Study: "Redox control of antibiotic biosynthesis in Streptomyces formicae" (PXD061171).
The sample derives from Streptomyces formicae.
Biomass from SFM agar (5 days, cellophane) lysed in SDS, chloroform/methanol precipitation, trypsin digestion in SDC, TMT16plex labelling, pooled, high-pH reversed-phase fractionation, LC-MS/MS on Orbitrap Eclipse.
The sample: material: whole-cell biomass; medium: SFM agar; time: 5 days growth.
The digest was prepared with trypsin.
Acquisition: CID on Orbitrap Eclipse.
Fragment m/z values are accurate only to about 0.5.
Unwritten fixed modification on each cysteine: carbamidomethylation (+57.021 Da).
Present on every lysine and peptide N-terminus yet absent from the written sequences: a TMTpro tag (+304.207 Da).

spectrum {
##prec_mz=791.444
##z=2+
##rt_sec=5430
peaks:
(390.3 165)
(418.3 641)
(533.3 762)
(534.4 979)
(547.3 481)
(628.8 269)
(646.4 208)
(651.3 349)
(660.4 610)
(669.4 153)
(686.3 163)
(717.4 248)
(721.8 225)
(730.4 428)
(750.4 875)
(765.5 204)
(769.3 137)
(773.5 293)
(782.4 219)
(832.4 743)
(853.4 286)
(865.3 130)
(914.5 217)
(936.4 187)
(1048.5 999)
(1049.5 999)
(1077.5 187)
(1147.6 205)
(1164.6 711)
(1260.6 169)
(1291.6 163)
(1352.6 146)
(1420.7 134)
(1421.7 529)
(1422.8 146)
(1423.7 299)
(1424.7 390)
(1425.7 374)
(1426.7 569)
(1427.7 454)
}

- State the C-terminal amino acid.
  Residue: arginine (R).

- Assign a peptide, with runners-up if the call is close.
  IDLADTDVIFR [99%]

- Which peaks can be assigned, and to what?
  a1: 390.3
b1: 418.3
b2: 533.3
y4: 534.4
b3: 646.4
b4: 717.4
y6: 750.4
prec-H2O^2: 782.4
b5: 832.4
y7: 865.3
y8: 936.4
b7: 1048.5
y9: 1049.5
b8: 1147.6
y10: 1164.6
b9: 1260.6